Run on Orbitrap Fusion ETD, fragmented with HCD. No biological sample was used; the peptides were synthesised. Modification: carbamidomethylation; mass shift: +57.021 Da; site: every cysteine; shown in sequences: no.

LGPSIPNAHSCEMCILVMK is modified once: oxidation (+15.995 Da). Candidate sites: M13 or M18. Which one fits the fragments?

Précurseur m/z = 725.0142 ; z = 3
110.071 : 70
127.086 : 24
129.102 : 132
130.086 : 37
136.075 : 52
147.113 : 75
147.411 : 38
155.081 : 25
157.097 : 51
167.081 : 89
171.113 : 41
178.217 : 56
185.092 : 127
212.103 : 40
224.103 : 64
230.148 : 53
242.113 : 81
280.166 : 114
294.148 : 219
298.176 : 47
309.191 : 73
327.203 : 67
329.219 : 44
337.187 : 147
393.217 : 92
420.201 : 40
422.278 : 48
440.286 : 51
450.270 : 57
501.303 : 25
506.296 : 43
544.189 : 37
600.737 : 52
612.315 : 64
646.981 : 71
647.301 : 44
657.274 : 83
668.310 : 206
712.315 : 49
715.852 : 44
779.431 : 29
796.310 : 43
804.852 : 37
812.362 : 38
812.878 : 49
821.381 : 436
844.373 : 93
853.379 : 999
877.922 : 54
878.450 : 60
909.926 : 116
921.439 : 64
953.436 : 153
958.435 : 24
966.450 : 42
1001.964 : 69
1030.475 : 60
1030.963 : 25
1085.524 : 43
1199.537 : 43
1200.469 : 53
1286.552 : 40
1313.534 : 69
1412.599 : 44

y2+ at 294.148, y3+ at 393.217 and y4+ at 506.296 can be matched with the modification on M18, but not with it on M13. It sits on M18: LGPSIPNAHSCEMCILVM(+15.99)K.

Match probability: 0.99
Annotation: imm. H = 110.07, GP-CO internal = 127.09, y1-H2O+ = 129.10, y1-NH3+ = 130.09, y1+ = 147.11, GP internal = 155.08, PS-CO internal = 157.10, PS-H2O internal = 167.08, b2+ = 171.11, PS internal = 185.09, PN internal = 212.10, GPS-H2O internal = 224.10, y2-CH4SO+ = 230.15, GPS internal = 242.11, PSI-H2O internal = 280.17, y2+ = 294.15, PSI internal = 298.18, y3-CH4SO+ = 329.22, b4-H2O+ = 337.19, y3+ = 393.22, PNAH internal = 420.20, b5-H2O+ = 450.27, y4+ = 506.30, y17+++ = 668.31, y11++ = 712.32, y13++ = 804.85, y14-CH4SO++ = 821.38, y14-H2O++ = 844.37, y14++ = 853.38, y15-CH4SO++ = 877.92, y15++ = 909.93, y16-CH4SO++ = 921.44, y16++ = 953.44, y17++ = 1001.96, y18++ = 1030.48, y18++ isotope = 1030.96, y9+ = 1199.54, y10+ = 1286.55